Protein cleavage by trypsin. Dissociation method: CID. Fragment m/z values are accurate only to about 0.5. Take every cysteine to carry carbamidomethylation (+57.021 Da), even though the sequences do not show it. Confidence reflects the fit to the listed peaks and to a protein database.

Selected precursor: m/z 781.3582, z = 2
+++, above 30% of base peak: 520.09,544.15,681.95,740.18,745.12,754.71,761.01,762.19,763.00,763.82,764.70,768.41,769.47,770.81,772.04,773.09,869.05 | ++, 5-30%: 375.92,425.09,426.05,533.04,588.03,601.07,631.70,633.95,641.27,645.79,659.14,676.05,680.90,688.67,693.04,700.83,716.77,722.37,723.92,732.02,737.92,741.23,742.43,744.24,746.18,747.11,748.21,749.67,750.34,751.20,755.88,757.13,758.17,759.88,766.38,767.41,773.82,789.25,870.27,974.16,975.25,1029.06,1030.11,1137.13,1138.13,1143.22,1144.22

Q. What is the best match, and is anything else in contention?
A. AEAFNCPIAYYSR
Assignment confidence: 99%
Next best: none

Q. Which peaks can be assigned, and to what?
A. y3 (425.09) | b5 (533.04) | y4 (588.03) | y10(2+) (645.79) | y5 (659.14) | b6-NH3 (676.05) | b6 (693.04) | y7 (869.05) | b9 (974.16) | y8 (1029.06) | y8 iso1 (1030.11) | b10 (1137.13) | y9 (1143.22)

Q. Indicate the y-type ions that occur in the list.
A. y3, y4, y5, y7, y8, y9 and y10.